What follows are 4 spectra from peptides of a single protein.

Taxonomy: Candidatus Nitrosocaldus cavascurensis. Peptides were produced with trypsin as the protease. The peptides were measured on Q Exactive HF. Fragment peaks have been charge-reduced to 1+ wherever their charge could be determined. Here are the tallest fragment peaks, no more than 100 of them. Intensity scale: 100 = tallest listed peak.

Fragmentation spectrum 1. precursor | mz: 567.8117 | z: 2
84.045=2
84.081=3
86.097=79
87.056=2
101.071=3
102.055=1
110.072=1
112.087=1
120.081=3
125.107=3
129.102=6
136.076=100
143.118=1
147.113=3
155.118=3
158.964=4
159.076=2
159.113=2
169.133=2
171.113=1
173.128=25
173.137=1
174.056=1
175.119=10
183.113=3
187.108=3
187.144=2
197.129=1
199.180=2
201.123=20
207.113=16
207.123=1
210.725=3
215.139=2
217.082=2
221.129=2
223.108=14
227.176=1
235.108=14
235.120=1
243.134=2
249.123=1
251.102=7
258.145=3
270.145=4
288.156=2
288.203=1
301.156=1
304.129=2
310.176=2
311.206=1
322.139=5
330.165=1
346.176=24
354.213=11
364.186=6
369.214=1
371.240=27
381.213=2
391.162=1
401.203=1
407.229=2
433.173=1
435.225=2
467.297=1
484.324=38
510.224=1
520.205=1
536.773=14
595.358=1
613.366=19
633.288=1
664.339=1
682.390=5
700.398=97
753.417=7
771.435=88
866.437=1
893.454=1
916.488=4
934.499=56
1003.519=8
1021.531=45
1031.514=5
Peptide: LSYASELPVR
Est. probability: 99%
Labelled peaks:
| m/z | ion |
|---|---|
| 84.045 | imm. E-H2O |
| 86.097 | imm. L/I |
| 102.055 | imm. E |
| 112.087 | imm. R-NH3 |
| 136.076 | imm. Y |
| 159.076 | int AS |
| 169.133 | int PV-CO |
| 173.128 | a2 |
| 175.119 | y1 |
| 183.113 | b2-H2O |
| 197.129 | int PV |
| 201.123 | b2 |
| 207.113 | int YA-CO |
| 215.139 | int EL-CO |
| 217.082 | int SE |
| 223.108 | int SY-CO |
| 235.108 | int YA |
| 243.134 | int EL |
| 251.102 | int SY |
| 304.129 | int SYA-H2O |
| 322.139 | int SYA |
| 330.165 | int SEL |
| 346.176 | b3-H2O |
| 354.213 | y3-NH3 |
| 364.186 | b3 |
| 371.240 | y3 |
| 401.203 | int ASEL |
| 407.229 | a4 |
| 435.225 | b4 |
| 467.297 | y4-NH3 |
| 484.324 | y4 |
| 595.358 | y5-H2O |
| 613.366 | y5 |
| 633.288 | b6-H2O |
| 682.390 | y6-H2O |
| 700.398 | y6 |
| 753.417 | y7-H2O |
| 771.435 | y7 |
| 916.488 | y8-H2O |
| 934.499 | y8 |
| 1003.519 | y9-H2O |
| 1021.531 | y9 |

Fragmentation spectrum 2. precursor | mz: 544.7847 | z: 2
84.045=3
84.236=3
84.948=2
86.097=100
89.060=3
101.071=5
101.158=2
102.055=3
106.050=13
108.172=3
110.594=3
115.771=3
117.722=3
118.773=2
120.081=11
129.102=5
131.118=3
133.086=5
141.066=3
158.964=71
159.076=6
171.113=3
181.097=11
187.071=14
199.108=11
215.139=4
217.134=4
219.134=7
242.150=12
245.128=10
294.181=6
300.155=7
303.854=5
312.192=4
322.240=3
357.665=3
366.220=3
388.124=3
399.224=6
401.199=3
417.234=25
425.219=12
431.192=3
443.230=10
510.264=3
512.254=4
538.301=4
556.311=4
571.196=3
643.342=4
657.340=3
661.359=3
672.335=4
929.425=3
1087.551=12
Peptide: GEIQPFPTLS
Est. probability: 99%
Labelled peaks:
| m/z | ion |
|---|---|
| 84.045 | imm. E-H2O |
| 86.097 | imm. L/I |
| 101.071 | imm. Q |
| 102.055 | imm. E |
| 106.050 | y1 |
| 120.081 | imm. F |
| 159.076 | a2 |
| 171.113 | int PT-CO |
| 181.097 | int PT-H2O |
| 187.071 | b2 |
| 199.108 | int PT |
| 215.139 | int TL |
| 217.134 | int PF-CO |
| 219.134 | y2 |
| 242.150 | int IQ |
| 245.128 | int PF |
| 294.181 | int PTL-H2O |
| 300.155 | b3 |
| 312.192 | int PTL |
| 399.224 | y4-H2O |
| 417.234 | y4 |
| 443.230 | int PFPT |
| 556.311 | int PFPTL |
| 643.342 | y6-H2O |
| 661.359 | y6 |
| 672.335 | b6 |

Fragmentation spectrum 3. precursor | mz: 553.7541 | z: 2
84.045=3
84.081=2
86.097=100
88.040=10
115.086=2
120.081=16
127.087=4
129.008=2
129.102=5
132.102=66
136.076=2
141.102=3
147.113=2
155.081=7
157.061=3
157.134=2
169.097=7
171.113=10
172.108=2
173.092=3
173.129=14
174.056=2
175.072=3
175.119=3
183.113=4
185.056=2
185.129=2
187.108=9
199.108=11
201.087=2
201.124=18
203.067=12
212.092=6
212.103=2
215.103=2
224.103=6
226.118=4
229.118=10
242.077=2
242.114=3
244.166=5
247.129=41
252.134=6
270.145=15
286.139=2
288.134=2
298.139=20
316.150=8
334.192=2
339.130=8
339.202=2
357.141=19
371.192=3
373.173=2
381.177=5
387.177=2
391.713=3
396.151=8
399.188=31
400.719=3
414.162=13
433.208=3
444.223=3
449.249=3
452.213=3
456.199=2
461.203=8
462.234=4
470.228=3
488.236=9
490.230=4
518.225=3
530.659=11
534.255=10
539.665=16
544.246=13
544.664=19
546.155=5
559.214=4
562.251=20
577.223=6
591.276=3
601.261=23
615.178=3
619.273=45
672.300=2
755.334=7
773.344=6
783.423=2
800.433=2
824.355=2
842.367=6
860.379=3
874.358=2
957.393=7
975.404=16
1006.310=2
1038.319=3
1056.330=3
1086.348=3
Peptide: TPAEYGPGSDL
Est. probability: 98%
Labelled peaks:
| m/z | ion |
|---|---|
| 84.045 | imm. E-H2O |
| 86.097 | imm. L/I |
| 88.040 | imm. D |
| 127.087 | int GP-CO |
| 132.102 | y1 |
| 136.076 | imm. Y |
| 141.102 | int PA-CO |
| 155.081 | int GP |
| 169.097 | int PA |
| 171.113 | a2 |
| 173.092 | int AE-CO |
| 175.072 | int SD-CO |
| 185.056 | int SD-H2O |
| 199.108 | b2 |
| 201.087 | int AE |
| 203.067 | int SD |
| 212.103 | int GPG |
| 224.103 | int PGS-H2O |
| 229.118 | y2-H2O |
| 242.114 | int PGS |
| 247.129 | y2 |
| 252.134 | b3-H2O |
| 270.145 | b3 |
| 298.139 | int PAE |
| 316.150 | y3-H2O |
| 357.141 | int PGSD |
| 371.192 | a4 |
| 373.173 | y4-H2O |
| 381.177 | b4-H2O |
| 399.188 | b4 |
| 461.203 | int PAEY |
| 470.228 | y5-H2O |
| 488.236 | y5 |
| 518.225 | int PAEYG |
| 534.255 | a5 |
| 544.246 | b5-H2O |
| 562.251 | b5 |
| 591.276 | a6 |
| 601.261 | b6-H2O |
| 619.273 | b6 |
| 755.334 | b8-H2O |
| 773.344 | b8 |
| 842.367 | b9-H2O |
| 860.379 | b9 |
| 957.393 | b10-H2O |
| 975.404 | b10 |

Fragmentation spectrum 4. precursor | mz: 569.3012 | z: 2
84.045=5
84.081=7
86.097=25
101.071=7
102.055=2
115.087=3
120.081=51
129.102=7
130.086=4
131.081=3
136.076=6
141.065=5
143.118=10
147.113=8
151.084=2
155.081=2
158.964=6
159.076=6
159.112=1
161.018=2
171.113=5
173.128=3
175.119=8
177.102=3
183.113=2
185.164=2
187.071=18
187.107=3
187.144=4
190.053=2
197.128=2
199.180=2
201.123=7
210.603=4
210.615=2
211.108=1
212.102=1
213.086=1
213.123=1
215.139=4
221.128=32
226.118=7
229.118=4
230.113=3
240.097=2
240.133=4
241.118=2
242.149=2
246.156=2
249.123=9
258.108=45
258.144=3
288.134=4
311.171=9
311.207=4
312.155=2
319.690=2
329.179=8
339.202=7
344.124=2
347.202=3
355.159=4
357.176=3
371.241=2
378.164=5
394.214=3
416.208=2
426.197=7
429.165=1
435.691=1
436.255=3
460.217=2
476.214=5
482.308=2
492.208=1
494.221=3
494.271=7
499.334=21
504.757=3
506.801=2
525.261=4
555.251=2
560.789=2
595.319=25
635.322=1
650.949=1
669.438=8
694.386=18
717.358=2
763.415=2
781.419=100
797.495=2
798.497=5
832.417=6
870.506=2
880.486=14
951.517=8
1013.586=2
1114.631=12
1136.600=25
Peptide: ADAVSVTFTAR
Est. probability: 99%
Labelled peaks:
| m/z | ion |
|---|---|
| 120.081 | imm. F |
| 143.118 | int AV-CO |
| 159.076 | a2 |
| 159.112 | int VS-CO |
| 171.113 | int AV |
| 173.128 | int VT-CO |
| 175.119 | y1 |
| 183.113 | int VT-H2O |
| 187.071 | b2 |
| 187.107 | int VS |
| 201.123 | int VT |
| 221.128 | int TF-CO |
| 230.113 | a3 |
| 240.097 | b3-H2O |
| 240.133 | int AVS-H2O |
| 246.156 | y2 |
| 249.123 | int TF |
| 258.108 | b3 |
| 258.144 | int AVS |
| 329.179 | a4 |
| 347.202 | y3 |
| 357.176 | b4 |
| 426.197 | b5-H2O |
| 494.271 | y4 |
| 525.261 | b6-H2O |
| 560.789 | prec-NH3²⁺ |
| 595.319 | y5 |
| 694.386 | y6 |
| 763.415 | y7-H2O |
| 781.419 | y7 |
| 880.486 | y8 |
| 951.517 | y9 |

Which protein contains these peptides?
Putative Surface associated S-layer protein (NCAV_0187, A0A2K5AP30).

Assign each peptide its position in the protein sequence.
TPAEYGPGSDL (195-205), GEIQPFPTLS (323-332), LSYASELPVR (331-340), ADAVSVTFTAR (740-750).

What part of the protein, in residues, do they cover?
The coverage comes to 40 of 1242 residues, or 3%.